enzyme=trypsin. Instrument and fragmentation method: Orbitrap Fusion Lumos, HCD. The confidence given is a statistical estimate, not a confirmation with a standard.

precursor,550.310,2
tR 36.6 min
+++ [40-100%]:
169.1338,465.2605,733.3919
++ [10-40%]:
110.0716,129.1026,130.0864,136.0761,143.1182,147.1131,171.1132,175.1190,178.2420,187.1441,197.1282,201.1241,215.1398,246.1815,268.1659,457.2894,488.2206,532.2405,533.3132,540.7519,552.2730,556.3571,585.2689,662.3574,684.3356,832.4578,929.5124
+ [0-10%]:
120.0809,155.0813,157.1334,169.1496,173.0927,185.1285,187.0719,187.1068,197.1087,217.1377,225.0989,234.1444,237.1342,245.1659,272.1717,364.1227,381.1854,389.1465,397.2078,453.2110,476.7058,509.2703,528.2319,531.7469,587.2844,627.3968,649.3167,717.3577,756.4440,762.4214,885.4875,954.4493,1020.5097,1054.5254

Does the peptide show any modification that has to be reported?
None to report.

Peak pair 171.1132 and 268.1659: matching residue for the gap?
It works out to 97.0527, which fits proline (P) (residue mass 97.0528).

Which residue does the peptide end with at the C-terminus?
K = lysine.

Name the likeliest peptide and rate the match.
VAPVAEGMVVK (0.99)

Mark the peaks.
y1-18 129.1026, y1-17 130.0864, a2 143.1182, y1 147.1131, b2 171.1132, y2 246.1815, b3 268.1659, internal AEGM 389.1465, internal PVAE 397.2078, y9^2 465.2605, y5 533.3132, internal PVAEGM 585.2689, y6 662.3574, y7 733.3919, y8 832.4578, y9 929.5124

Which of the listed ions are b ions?
b2 and b3.

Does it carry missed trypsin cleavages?
Zero missed sites.

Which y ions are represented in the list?
y1, y2, y5, y6, y7, y8 and y9.

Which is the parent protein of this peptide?
NAD(P)-dependent iron-only hydrogenase catalytic subunit (Moth_1717, Q2RHS0), residues 65 to 75; number of other genes with the same peptide: 1.